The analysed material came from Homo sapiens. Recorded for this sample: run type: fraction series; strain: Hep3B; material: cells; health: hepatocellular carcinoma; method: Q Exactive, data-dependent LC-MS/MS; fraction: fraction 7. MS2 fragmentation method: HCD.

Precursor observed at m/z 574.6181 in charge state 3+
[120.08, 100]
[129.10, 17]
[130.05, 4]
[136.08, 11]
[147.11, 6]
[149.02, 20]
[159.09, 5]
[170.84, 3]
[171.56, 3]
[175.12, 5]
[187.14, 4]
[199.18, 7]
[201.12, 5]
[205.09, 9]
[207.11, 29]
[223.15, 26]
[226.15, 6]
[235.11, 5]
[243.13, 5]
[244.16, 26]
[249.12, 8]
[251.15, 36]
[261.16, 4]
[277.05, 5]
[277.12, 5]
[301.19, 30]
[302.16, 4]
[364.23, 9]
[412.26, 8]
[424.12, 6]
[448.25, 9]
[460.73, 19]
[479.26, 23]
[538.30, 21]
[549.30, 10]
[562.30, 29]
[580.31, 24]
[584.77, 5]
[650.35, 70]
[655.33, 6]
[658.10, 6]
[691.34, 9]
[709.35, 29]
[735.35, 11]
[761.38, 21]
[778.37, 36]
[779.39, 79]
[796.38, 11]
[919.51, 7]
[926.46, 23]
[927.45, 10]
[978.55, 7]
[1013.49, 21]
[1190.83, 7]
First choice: HILDTESFETTFGPK (prob. 0.99)
Modified residues: none
Formula: C78H116N18O26
Calculated mass: 1720.8308 Da
Mass error: +1.0 ppm
Share of listed intensity explained: 77%
Bonds covered: 13 of 14
Protein: Nucleolar GTP-binding protein 2 (GNL2, Q13823)
Protein positions: 133-147
Taxon: Homo sapiens
Observed mass: 1720.832 Da
Order taken from the database: H1-I2
Assignments:
Imm-F 120.08
y7 779.39
y6 650.35
b2 251.15
b7-H2O 778.37
y3 301.19
b6 709.35
b5-H2O 562.30
int. SF-CO 207.11
a2 223.15
y2 244.16
b5 580.31
b4 479.26
y8 926.46
y7-H2O 761.38
y9 1013.49
y1-H2O 129.10
b7 796.38
y5 549.30
y4 448.25
b6-H2O 691.34
b3 364.23
int. TF 249.12
y1 147.11
y2-H2O 226.15
int. FE 277.12
int. SF 235.11